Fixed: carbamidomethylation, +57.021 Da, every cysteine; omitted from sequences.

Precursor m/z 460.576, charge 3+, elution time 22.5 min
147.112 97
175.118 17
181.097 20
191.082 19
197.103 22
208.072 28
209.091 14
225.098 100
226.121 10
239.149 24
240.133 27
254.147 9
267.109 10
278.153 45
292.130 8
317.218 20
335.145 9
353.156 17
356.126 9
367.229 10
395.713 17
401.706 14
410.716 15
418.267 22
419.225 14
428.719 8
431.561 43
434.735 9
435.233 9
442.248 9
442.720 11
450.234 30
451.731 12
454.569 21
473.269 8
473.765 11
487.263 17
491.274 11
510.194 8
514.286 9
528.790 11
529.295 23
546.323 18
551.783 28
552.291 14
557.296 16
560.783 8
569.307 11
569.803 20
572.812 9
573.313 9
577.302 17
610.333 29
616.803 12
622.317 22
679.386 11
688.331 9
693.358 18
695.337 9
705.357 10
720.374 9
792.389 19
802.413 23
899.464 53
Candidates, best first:
1) SHQKPPQGIEMK (confidence 0.99)
Modifications: none
Elemental formula: C59H98N18O18S
Protein match: Phosphoacetylglucosamine mutase (Pgm3, G3GTC9)
Taxon: Cricetulus griseus
Order not fixed by the main ion series: G8-I9
Explained peaks: {"147.11": "y1+", "278.15": "y2+", "577.30": "y5+", "705.36": "y6+", "802.41": "y7+", "401.71": "y7++", "899.46": "y8+", "450.23": "y8++", "514.29": "y9++", "431.56": "y11+++", "225.10": "b2+", "353.16": "b3+", "487.26": "b9++", "551.78": "b10++", "688.33": "y6-NH3+", "569.31": "y10-H2O++", "569.80": "y10-NH3++", "335.15": "b3-H2O+", "197.10": "a2+", "454.57": "precursor-H2O+++", "491.27": "internal HQKP", "622.32": "internal PPQGIE"}

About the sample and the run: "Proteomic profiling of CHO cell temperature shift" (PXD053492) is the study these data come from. Sample from Cricetulus griseus. Conditions of this sample: strain: CHO-K1 (monoclonal antibody producing); material: cells; medium: SFM-II; treatment: temperature shift to 31 °C. The peptides come from proteins digested with trypsin. Tandem mass spectra were obtained on Orbitrap Eclipse by means of HCD fragmentation.